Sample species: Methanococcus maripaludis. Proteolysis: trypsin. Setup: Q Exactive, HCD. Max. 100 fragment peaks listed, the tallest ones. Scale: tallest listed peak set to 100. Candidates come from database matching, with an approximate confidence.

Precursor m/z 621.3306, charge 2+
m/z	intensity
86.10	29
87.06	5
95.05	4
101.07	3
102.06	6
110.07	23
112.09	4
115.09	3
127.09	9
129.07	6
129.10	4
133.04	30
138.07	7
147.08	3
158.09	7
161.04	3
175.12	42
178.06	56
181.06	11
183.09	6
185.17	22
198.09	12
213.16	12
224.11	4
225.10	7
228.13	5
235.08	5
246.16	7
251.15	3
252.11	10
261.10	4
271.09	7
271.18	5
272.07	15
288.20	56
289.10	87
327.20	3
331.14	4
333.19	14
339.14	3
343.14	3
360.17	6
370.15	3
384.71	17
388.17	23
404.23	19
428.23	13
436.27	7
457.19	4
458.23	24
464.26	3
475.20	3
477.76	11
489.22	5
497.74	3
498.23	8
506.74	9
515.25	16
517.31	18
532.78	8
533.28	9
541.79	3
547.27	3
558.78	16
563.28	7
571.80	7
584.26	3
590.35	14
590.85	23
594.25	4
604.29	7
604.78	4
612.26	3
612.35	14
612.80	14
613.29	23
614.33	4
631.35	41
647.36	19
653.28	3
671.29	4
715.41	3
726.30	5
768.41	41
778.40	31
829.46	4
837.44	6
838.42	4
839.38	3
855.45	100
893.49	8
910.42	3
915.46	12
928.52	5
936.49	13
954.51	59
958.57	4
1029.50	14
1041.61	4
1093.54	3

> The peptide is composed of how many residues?
Peptide length = 10 residues.

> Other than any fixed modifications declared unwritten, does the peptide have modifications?
No modification to report.

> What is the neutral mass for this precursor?
With 1.00728 as the proton mass, (m/z − 1.00728) × 2 = 1240.647 Da.

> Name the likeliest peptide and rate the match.
* VLNHMEMVIR (prob. 99%)

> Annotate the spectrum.
86.10 Imm-L/I | 87.06 Imm-N | 102.06 Imm-E | 110.07 Imm-H | 112.09 Imm-R-NH3 | 158.09 y1-NH3 | 175.12 y1 | 185.17 a2 | 213.16 b2 | 271.18 y2-NH3 | 288.20 y2 | 327.20 b3 | 436.27 a4 | 458.23 y7(2+) | 464.26 b4 | 506.74 y8-NH3(2+) | 515.25 y8(2+) | 563.28 y9-NH3(2+) | 571.80 y9(2+) | 647.36 y5 | 778.40 y6 | 915.46 y7 | 1029.50 y8

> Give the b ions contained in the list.
b2, b3 and b4.

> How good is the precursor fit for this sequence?
Theoretical m/z 621.3283; mass error +3.7 ppm.